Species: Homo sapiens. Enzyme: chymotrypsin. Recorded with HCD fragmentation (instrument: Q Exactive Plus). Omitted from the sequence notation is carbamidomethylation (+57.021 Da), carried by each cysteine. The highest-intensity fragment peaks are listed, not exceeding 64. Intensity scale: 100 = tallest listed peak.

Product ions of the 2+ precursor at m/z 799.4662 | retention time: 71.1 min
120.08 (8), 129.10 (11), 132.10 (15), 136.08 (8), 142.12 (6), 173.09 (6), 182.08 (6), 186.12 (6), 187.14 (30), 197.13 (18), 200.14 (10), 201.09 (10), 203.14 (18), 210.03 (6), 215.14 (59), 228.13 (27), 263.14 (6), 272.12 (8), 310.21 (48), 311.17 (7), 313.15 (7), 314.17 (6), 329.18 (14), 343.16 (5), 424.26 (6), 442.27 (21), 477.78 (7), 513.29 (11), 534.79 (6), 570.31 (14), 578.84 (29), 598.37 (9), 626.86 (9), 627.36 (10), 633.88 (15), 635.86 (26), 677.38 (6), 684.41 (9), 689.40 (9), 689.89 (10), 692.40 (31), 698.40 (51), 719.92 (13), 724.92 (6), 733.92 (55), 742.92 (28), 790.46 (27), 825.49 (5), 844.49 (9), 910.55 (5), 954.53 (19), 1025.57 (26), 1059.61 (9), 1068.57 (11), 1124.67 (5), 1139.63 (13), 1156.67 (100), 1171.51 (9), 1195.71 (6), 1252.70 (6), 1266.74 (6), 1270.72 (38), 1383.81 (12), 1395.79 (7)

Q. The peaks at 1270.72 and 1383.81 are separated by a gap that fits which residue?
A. Gap of 113.09 observed, consistent with residue mass 113.08 for leucine or isoleucine (L/I).

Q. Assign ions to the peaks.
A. 1156.67: y11; 215.14: b2; 733.92: b14^2; 698.40: b13^2; 310.21: b3-H2O; 1270.72: y12; 692.40: y13^2; 187.14: a2; 578.84: y11^2; 742.92: y14^2; 228.13: int. IN; 790.46: precursor-H2O^2; 635.86: y12^2; 442.27: b4; 197.13: b2-H2O; 203.14: y2; 132.10: y1; 633.88: b12^2; 329.18: int. TIN; 1383.81: y13; 201.09: int. AE; 689.89: b13-NH3^2; 200.14: int. IN-CO; 627.36: y12-H2O^2 isotope; 689.40: b13-H2O^2; 1059.61: y10; 626.86: y12-H2O^2; 598.37: b11^2; 844.49: y8; 272.12: int. AAE; 311.17: int. TIN-H2O; 1395.79: b13; 724.92: b14-H2O^2; 1195.71: b11; 424.26: b4-H2O; 1252.70: y12-H2O; 314.17: y3-H2O; 173.09: int. TA; 343.16: int. AAEA; 910.55: b8; 1124.67: b10

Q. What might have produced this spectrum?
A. LTINPSKRITAAEAL, probability 0.99